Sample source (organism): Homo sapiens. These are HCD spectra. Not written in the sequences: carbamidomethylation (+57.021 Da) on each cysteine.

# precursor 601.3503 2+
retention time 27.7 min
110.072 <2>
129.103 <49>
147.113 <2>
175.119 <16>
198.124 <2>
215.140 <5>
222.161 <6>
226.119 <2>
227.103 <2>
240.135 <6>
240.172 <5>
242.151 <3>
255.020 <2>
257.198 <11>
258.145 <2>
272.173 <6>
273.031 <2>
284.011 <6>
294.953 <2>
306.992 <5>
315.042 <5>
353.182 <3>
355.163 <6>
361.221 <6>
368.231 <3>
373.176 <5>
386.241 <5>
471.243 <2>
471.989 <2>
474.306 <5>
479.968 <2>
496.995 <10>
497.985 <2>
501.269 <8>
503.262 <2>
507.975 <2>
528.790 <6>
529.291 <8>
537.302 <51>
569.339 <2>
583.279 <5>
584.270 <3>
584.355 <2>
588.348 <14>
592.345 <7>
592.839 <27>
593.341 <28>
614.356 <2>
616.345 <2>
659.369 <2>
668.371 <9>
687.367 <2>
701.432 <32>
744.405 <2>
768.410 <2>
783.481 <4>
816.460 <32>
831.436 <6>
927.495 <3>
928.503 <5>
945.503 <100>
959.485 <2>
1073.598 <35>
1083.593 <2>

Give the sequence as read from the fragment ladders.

A precursor at m/z 601.3503 with charge 2+ means a neutral mass of 1200.686 Da.

The y ions, taken from the C-terminus, build up from water plus a proton (19.018):
y1 175.119: +156.101 = R
y3 361.221: +186.102 = a gap that may be S + V (this step gives no order)
y4 474.306: +113.085 = L/I
y5 588.348: +114.042 = N
y6 701.432: +113.084 = L/I
y7 816.460: +115.028 = D
y8 945.503: +129.043 = E
y9 1073.598: +128.095 = K
Subtracting the last y ion from MH+: 128.10 = K

From a start of one proton (1.007), the b ions read from the N-terminal end:
b2 257.198: +256.191 = possibly K + K
b3 386.241: +129.043 = E
b4 501.269: +115.028 = D
b5 614.356: +113.087 = L/I

So far the sequence reads KKEDLNL[186.102 Da]R, with masses in place of the unread parts. Mass does not tell L from I, so L stands for either.

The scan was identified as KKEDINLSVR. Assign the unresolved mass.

Gap 186.102 -> SV (186.100)
The whole peptide comes to 1200.683 Da, against 1200.686 measured.

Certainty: 0.99
Marked peaks: {"175.12": "y1 +R", "361.22": "y3 +SV", "474.31": "y4 +L", "588.35": "y5 +N", "701.43": "y6 +I", "816.46": "y7 +D", "945.50": "y8 +E", "1073.60": "y9 +K", "537.30": "y9++", "257.20": "b2 +KK", "386.24": "b3 +E", "501.27": "b4 +D", "614.36": "b5 +I", "927.50": "y8-H2O", "528.79": "y9-NH3++", "240.17": "b2-NH3", "368.23": "b3-H2O", "592.35": "p-H2O++", "592.84": "p-NH3++", "240.14": "internal KE-H2O", "258.15": "internal KE", "529.29": "y9-NH3++ isotope", "593.34": "p-NH3++ isotope"}